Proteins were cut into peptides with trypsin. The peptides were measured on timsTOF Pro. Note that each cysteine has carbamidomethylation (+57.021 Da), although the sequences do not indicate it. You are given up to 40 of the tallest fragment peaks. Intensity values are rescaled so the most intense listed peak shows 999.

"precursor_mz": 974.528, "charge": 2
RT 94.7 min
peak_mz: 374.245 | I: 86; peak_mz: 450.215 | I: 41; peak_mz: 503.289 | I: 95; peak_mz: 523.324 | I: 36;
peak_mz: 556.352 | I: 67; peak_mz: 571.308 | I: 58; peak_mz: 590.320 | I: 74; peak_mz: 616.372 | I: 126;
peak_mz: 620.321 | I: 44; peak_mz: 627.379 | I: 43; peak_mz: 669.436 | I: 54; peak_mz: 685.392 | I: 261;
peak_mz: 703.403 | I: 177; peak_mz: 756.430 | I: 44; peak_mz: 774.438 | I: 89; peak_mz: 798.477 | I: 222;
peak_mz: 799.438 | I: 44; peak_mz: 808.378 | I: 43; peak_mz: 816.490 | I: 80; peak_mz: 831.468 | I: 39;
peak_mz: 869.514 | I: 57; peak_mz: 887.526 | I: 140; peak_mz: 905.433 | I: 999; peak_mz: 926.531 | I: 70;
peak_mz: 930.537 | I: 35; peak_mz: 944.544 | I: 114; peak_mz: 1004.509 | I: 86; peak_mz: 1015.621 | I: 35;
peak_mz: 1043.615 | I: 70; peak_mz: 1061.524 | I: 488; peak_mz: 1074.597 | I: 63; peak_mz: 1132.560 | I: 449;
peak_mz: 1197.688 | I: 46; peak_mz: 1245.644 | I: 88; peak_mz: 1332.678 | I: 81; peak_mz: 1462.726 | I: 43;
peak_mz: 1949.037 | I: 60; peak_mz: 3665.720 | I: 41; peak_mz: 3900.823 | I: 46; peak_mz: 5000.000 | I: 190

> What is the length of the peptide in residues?
19 residues.

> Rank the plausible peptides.
IIFLESIAGVPGMVAGMSR
Match probability: 0.98

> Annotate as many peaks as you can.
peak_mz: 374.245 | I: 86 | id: b3; peak_mz: 450.215 | I: 41 | id: y4; peak_mz: 503.289 | I: 95 | id: internal IFLE; peak_mz: 523.324 | I: 36 | id: ?;
peak_mz: 556.352 | I: 67 | id: ?; peak_mz: 571.308 | I: 58 | id: ?; peak_mz: 590.320 | I: 74 | id: ?; peak_mz: 616.372 | I: 126 | id: b5;
peak_mz: 620.321 | I: 44 | id: y6; peak_mz: 627.379 | I: 43 | id: ?; peak_mz: 669.436 | I: 54 | id: ?; peak_mz: 685.392 | I: 261 | id: b6-H2O;
peak_mz: 703.403 | I: 177 | id: b6; peak_mz: 756.430 | I: 44 | id: ?; peak_mz: 774.438 | I: 89 | id: ?; peak_mz: 798.477 | I: 222 | id: b7-H2O;
peak_mz: 799.438 | I: 44 | id: ?; peak_mz: 808.378 | I: 43 | id: y8; peak_mz: 816.490 | I: 80 | id: b7; peak_mz: 831.468 | I: 39 | id: ?;
peak_mz: 869.514 | I: 57 | id: b8-H2O; peak_mz: 887.526 | I: 140 | id: b8; peak_mz: 905.433 | I: 999 | id: y9; peak_mz: 926.531 | I: 70 | id: b9-H2O;
peak_mz: 930.537 | I: 35 | id: ?; peak_mz: 944.544 | I: 114 | id: b9; peak_mz: 1004.509 | I: 86 | id: y10; peak_mz: 1015.621 | I: 35 | id: a10;
peak_mz: 1043.615 | I: 70 | id: b10; peak_mz: 1061.524 | I: 488 | id: y11; peak_mz: 1074.597 | I: 63 | id: ?; peak_mz: 1132.560 | I: 449 | id: y12;
peak_mz: 1197.688 | I: 46 | id: b12; peak_mz: 1245.644 | I: 88 | id: y13; peak_mz: 1332.678 | I: 81 | id: y14; peak_mz: 1462.726 | I: 43 | id: ?;
peak_mz: 1949.037 | I: 60 | id: ?; peak_mz: 3665.720 | I: 41 | id: ?; peak_mz: 3900.823 | I: 46 | id: ?; peak_mz: 5000.000 | I: 190 | id: ?

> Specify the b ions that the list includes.
b3, b5, b6, b7, b8, b9, b10 and b12.

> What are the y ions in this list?
y4, y6, y8, y9, y10, y11, y12, y13 and y14.

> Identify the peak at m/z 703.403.
Peak m/z 703.403 -> b6: the first 6 residues (IIFLES), charge 1+.